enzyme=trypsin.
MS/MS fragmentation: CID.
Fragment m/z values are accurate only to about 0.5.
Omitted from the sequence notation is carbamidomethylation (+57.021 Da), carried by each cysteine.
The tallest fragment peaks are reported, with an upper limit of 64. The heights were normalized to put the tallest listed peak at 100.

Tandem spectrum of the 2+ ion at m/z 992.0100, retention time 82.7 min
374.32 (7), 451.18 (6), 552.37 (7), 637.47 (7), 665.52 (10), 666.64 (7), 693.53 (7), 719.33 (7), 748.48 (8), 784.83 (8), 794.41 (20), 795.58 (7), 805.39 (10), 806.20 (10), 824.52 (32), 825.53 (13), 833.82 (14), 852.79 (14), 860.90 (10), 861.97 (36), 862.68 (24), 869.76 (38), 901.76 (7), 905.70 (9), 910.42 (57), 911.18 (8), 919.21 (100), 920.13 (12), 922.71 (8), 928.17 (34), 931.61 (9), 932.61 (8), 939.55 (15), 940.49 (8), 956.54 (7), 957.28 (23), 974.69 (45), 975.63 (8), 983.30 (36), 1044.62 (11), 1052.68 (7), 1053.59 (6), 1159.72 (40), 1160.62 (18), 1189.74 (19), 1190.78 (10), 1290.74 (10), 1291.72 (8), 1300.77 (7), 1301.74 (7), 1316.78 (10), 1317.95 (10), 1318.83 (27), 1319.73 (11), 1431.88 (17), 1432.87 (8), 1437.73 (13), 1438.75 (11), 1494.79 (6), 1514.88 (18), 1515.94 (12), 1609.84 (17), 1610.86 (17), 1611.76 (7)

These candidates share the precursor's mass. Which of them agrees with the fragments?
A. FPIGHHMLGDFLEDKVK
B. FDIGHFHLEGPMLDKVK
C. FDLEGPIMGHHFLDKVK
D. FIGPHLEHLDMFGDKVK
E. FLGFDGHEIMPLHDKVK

FIGPHLEHLDMFGDKVK, labeled D. b and y ions matched: 9 for A, 7 for B, 7 for C, 25 for D and 9 for E.

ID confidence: firm
What each peak is: y3 374.32, b5 552.37, a6 637.47, b6 665.52, y6 693.53, b7 794.41, b7 M+1 795.58, y7 824.52, y7 M+1 825.53, y14++ 833.82, y15++ 861.97, b15++ 869.76, b8 931.61, y8 939.55, y8 M+1 940.49, p-H2O++ 983.30, b9 1044.62, y9 1052.68, y9 M+1 1053.59, b10 1159.72, b10 M+1 1160.62, y10 1189.74, y10 M+1 1190.78, b11 1290.74, b11 M+1 1291.72, y11-H2O 1300.77, y11-NH3 1301.74, y11 1318.83, y11 M+1 1319.73, y12 1431.88, y12 M+1 1432.87, b12 1437.73, b12 M+1 1438.75, b13 1494.79, b14 1609.84, b14 M+1 1610.86